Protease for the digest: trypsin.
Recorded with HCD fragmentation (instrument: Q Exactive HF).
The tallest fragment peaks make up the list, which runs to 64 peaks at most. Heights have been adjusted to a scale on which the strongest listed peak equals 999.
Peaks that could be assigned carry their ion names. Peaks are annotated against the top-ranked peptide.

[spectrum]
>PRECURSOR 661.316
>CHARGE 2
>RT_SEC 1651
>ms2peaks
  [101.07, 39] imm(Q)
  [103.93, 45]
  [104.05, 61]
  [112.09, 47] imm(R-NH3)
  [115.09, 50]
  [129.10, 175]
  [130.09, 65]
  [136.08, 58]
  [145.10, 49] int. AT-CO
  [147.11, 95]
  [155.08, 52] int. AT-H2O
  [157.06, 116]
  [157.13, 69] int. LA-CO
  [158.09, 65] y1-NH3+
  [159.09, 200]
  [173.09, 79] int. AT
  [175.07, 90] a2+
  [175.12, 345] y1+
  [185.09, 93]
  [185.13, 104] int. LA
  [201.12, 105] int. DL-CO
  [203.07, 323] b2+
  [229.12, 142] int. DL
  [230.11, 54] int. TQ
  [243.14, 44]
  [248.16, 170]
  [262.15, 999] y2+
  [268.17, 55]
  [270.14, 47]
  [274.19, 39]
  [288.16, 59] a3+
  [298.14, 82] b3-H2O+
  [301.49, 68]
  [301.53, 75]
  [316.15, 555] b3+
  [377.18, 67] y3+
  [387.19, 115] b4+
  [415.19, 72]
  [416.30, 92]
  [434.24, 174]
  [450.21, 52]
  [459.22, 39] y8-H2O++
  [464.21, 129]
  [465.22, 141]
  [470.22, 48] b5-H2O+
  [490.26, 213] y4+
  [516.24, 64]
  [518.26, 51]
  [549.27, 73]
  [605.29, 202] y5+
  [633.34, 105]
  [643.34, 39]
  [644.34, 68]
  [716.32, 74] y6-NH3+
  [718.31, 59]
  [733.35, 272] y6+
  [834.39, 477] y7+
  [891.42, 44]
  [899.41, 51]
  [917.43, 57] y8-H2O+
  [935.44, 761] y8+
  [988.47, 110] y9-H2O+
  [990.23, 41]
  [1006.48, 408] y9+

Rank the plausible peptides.
SDLATTQDLDSR
Probability: 0.99

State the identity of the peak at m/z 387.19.
m/z 387.19 is identified as b4+, representing the first 4 residues (SDLA), charge 1+.

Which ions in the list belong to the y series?
y1, y2, y3, y4, y5, y6, y7, y8 and y9.

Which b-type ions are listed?
b2, b3 and b4.

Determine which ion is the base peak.
Assignment for m/z 262.15: y2+, i.e. the last 2 residues (SR), charge 1+.